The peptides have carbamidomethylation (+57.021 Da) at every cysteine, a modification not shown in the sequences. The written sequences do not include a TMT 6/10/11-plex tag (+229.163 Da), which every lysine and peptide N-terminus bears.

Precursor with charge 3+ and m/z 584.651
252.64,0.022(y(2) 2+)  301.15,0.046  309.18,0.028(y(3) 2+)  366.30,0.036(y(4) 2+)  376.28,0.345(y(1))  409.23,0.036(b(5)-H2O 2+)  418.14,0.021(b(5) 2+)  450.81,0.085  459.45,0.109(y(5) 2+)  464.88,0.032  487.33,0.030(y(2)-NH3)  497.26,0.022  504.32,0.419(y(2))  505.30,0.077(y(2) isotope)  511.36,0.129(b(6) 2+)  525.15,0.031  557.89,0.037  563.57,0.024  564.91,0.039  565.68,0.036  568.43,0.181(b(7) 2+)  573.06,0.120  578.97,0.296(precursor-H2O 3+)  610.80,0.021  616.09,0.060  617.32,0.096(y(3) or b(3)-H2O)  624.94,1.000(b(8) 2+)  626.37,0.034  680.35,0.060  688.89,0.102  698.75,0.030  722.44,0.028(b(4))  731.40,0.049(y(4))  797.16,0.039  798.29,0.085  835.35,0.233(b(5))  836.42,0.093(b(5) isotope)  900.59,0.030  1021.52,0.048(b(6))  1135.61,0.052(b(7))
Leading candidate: EM(ox)ESIWNLQK (99%)
Chemical formula: C72[13C]8H128N16[15N]2O23S
Calculated monoisotopic mass: 1750.9330 Da
Matched intensity: 78%
Organism: Homo sapiens
Stretches of unproven order: E1-S4

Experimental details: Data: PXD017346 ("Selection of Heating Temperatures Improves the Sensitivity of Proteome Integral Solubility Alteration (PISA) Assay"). Sample organism: Homo sapiens. The study evaluates how the choice of heating temperatures affects the sensitivity of the proteome integral solubility alteration (PISA) thermal shift assay. Human cell line lysate was treated with a ligand (here 10 mM NAD) or control, heated at selected temperatures (52 and 54 °C), and the soluble fractions were compared by TMT-based quantitative proteomics. Lysates reduced (TCEP), alkylated (iodoacetamide), SP3 on-bead Lys-C/trypsin digestion, TMT labelling, pooling, high-pH reversed-phase fractionation into 24 fractions; LC-MS/MS with FAIMS on Orbitrap Fusion. Conditions of this sample: material: cell line lysate. Cleaved with trypsin. Recorded with CID fragmentation (instrument: Orbitrap Fusion). Low-resolution MS/MS; allow 0.5 m/z on fragment masses.